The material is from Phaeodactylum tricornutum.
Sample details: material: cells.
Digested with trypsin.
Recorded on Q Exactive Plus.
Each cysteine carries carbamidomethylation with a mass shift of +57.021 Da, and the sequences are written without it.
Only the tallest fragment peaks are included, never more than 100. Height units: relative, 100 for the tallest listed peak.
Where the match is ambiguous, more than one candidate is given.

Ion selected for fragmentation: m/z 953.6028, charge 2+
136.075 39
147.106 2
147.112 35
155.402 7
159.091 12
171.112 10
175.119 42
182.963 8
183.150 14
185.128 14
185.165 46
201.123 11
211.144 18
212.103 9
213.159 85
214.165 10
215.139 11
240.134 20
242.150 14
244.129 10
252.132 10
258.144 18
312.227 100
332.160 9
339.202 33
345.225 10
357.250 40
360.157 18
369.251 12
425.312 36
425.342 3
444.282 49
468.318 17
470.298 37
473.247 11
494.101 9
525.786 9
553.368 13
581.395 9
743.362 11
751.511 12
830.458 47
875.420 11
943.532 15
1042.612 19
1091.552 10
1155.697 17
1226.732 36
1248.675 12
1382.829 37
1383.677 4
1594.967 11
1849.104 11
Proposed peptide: VIVIVGVALVLGESLSPIK, confident
Modifications: none | Theoretical neutral mass: 1905.1914 Da | Precursor error: -0.2 ppm | Cleavages seen: 13 of 18 | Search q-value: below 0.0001 | Protein match: Phosphoenolpyruvate/phosphate translocator (Tpt1, Q84XB7) | Location: 342-360 | Organism: Phaeodactylum tricornutum | Residues whose order the peaks leave open: V1-I2, G12-L15, P17-I18
Marked peaks: {"147.11": "y1", "357.25": "y3", "444.28": "y4", "830.46": "y8", "943.53": "y9", "1042.61": "y10", "1155.70": "y11", "1226.73": "y12", "1382.83": "y14", "1594.97": "y16", "213.16": "b2", "312.23": "b3", "425.31": "b4", "581.40": "b6", "751.51": "b8", "185.17": "a2", "171.11": "internal VA", "183.15": "internal PI-CO", "185.13": "internal AL", "201.12": "internal SL", "211.14": "internal PI", "369.25": "internal VIVG"}